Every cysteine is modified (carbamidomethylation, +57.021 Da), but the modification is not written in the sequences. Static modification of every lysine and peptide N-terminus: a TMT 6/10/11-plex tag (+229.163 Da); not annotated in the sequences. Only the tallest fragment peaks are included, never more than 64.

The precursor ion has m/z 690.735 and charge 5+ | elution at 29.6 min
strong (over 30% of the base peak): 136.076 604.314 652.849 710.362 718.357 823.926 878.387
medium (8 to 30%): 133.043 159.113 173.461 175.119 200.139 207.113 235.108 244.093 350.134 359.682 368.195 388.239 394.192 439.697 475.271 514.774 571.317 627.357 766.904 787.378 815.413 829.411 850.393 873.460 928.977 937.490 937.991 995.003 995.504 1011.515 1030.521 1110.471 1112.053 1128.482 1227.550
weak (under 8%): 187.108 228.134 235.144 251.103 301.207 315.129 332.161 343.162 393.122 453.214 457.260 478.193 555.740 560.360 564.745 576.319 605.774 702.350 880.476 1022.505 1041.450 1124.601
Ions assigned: 175.119 (y1), 627.357 (y5), 514.774 (y8^2), 571.317 (y9^2), 652.849 (y10^2), 710.362 (y11^2), 766.904 (y12^2), 823.926 (y13^2), 873.460 (y14^2), 937.490 (y15^2), 995.003 (y16^2), 1030.521 (y17^2), 1112.053 (y18^2), 301.207 (b1), 388.239 (b2), 475.271 (b3), 604.314 (b4), 718.357 (b5), 878.387 (b6), 1041.450 (b7), 1128.482 (b8), 1227.550 (b9), 880.476 (y7-NH3), 1011.515 (y8-NH3), 1124.601 (y9-NH3), 815.413 (y13-NH3^2), 928.977 (y15-NH3^2), 457.260 (b3-H2O), 1110.471 (b8-H2O), 576.319 (a4), 850.393 (a6), 159.113 (int SV-CO), 187.108 (int SV), 200.139 (int QV-CO), 207.113 (int YA-CO), 228.134 (int QV), 235.108 (int YA), 244.093 (int EN), 251.103 (int YS), 315.129 (int ADQ), 343.162 (int DQV), 350.134 (int YAD), 478.193 (int YADQ), 133.043 (imm C(cam)), 136.076 (imm Y), 937.991 (y15^2 iso1), 995.504 (y16^2 iso1)
Match: ASSENCYSVYADQVNIDYLMNRPQNLR
Probability: 0.99
Runners-up: none in contention
Modified residues: only the fixed ones
Chemical formula: C144[13C]4H230N41[15N]O49S2
Calculated monoisotopic mass: 3448.6343 Da
Backbone bonds with an ion: 21 of 26
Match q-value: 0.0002
From protein: A-kinase anchor protein 4 (AKAP4, Q5JQC9)
Taxon: Homo sapiens
Neutral mass: 3448.639 Da
Residues whose order the peaks leave open: M20-R22, P23-L26

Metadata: Sample from Homo sapiens. Sample conditions: material: sperm from semen; clinical group: normal. Proteins were proteolysed with trypsin. Tandem mass spectra were obtained on Orbitrap Fusion by means of HCD fragmentation.